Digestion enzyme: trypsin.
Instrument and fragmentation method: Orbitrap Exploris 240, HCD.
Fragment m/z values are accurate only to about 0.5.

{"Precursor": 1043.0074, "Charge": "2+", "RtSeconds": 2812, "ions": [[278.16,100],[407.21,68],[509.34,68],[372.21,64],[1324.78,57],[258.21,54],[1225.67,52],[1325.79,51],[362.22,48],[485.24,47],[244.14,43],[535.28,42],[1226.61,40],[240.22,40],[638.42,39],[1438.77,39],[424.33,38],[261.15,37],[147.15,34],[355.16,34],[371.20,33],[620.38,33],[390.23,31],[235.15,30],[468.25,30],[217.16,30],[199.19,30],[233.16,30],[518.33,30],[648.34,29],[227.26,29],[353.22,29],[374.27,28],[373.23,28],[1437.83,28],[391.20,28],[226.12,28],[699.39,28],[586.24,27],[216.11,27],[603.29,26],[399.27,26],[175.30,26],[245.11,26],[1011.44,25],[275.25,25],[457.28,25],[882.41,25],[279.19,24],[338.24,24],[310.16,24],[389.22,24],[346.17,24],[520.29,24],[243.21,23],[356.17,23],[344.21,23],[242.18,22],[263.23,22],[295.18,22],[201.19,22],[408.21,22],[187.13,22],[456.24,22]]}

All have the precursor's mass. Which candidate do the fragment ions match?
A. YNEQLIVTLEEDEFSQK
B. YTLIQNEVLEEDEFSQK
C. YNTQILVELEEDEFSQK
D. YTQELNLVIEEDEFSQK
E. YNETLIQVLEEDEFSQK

Option: A; peptide: YNEQLIVTLEEDEFSQK. Looking at matched b and y ions, we get 14 for A, 7 for B, 9 for C, 7 for D and 9 for E.

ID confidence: near certain, 99%
Labelled peaks: b2 (278.16), b3 (407.21), y4 (509.34), y11 (1324.78), y2-NH3 (258.21), y10 (1225.67), y11 isotope (1325.79), y3 (362.22), b4 (535.28), y10 isotope (1226.61), y5 (638.42), b2-NH3 (261.15), y1 (147.15), a5 or y5-H2O (620.38), b3-NH3 (390.23), b4-NH3 (518.33), b5 (648.34), y12 (1437.83), y8 (1011.44), y2 (275.25), y7 (882.41), b3-H2O (389.22), y3-H2O (344.21), b3 isotope (408.21)